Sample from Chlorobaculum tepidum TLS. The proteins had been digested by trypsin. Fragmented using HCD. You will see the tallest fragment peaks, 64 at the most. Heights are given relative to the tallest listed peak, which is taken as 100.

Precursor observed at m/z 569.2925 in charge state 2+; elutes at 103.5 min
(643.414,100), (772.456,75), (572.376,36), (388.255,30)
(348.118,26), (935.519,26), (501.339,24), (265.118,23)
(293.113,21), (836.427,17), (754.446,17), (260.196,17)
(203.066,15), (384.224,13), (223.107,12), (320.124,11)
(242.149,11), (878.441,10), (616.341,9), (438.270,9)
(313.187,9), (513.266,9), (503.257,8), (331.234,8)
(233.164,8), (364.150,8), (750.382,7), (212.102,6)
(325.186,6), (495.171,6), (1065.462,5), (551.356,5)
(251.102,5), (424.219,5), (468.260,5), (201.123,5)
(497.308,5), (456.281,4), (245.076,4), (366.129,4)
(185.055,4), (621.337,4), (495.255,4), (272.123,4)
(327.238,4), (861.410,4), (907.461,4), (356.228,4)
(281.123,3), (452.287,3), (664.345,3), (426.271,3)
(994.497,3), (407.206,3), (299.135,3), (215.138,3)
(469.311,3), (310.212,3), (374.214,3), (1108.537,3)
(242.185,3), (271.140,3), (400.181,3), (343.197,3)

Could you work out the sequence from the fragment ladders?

From precursor m/z 569.2925 and charge 2+, the neutral mass comes to 1136.570 Da.

y series read C-terminus first; origin at water plus a proton (19.018):
y2 260.196: +241.178 = a gap consistent with K + L/I
y3 331.234: +71.038 = A
y4 388.255: +57.021 = G
y5 501.339: +113.084 = L/I
y6 572.376: +71.037 = A
y7 643.414: +71.038 = A
y8 772.456: +129.042 = E
y9 935.519: +163.063 = Y
Interval from the last y ion to the full peptide (MH+): 202.06 = a gap consistent with A + M, or C + V, or D + S

The b-ion series, read from the N-terminus, with a start of 1.007 (one proton):
b2 203.066: +202.059 = a gap consistent with A + M, or C + V, or D + S
b3 366.129: +163.063 = Y
b4 495.171: +129.042 = E

The steps fix [202.059 Da]YEAALGA[241.178 Da], where a mass stands for residues that they leave open. Mass does not tell L from I, so L stands for either.

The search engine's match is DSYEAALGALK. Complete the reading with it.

DS accounts for the 202.059 gap (calc. 202.059).
LK accounts for the 241.178 gap (calc. 241.179).
The peptide's calculated mass is 1136.571 Da.

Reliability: 0.99
Peak annotations: b2-H2O at 185.055; b2 at 203.066; internal-SY-CO at 223.107; internal-ALG at 242.149; y2-H2O at 242.185; internal-SY at 251.102; y2 at 260.196; internal-YE-CO at 265.118; internal-EAA at 272.123; internal-YE at 293.113; internal-AALG at 313.187; y3 at 331.234; b3-H2O at 348.118; internal-YEA at 364.150; b3 at 366.129; y4 at 388.255; y9 2+ at 468.260; b4 at 495.171; y5 at 501.339; y6 at 572.376; y7 at 643.414; y8-H2O at 754.446; y8 at 772.456; y9 at 935.519